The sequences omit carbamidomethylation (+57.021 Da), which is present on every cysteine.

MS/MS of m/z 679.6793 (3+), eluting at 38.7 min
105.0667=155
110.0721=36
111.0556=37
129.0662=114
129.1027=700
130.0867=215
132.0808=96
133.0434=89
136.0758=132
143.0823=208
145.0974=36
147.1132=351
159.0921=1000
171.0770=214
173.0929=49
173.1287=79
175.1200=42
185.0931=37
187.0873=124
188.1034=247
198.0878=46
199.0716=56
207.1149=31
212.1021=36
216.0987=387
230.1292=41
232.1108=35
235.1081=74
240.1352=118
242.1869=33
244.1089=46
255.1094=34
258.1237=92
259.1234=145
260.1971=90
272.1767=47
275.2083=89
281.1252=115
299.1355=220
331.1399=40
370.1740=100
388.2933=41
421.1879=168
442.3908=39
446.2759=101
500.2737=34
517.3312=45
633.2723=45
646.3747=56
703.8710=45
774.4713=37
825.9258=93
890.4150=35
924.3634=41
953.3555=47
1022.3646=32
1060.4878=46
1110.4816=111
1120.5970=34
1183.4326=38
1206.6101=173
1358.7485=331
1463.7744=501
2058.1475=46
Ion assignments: 129.1027 is y1-H2O+; 130.0867 is y1-NH3+; 145.0974 is int TA-CO; 147.1132 is y1+; 159.0921 is Imm-W; 173.0929 is int TA; 188.1034 is a2+; 198.0878 is b2-H2O+; 199.0716 is b2-NH3+; 216.0987 is b2+; 230.1292 is int AW-CO; 242.1869 is int LK; 244.1089 is int WG; 258.1237 is int AW; 275.2083 is y2+; 299.1355 is b3-H2O+; 331.1399 is int WGS; 370.1740 is b4-H2O+; 388.2933 is y3+; 500.2737 is int KEEL; 517.3312 is y4+; 646.3747 is y5+; 703.8710 is y12++; 774.4713 is y6+; 1206.6101 is y10+; 1463.7744 is y13+
Candidate peptides:
1. NTTAWGSLSDTEKEELKK - firm, 99%
Modified residues: none | Theoretical neutral mass: 2036.0062 Da | Explained intensity: 59% | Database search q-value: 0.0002 | Protein match: 4-alpha-glucanotransferase (FUT82_07830, A0A0B7GU09) | Protein positions: 438-455 | Measured neutral mass: 2036.016 Da | Order not fixed by the main ion series: N1-T2, T3-W5, S7-L8, S9-E12

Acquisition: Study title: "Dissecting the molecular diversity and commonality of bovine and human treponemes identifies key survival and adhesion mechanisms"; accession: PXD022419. Protein digestion was performed with trypsin. Which instrument? Q Exactive.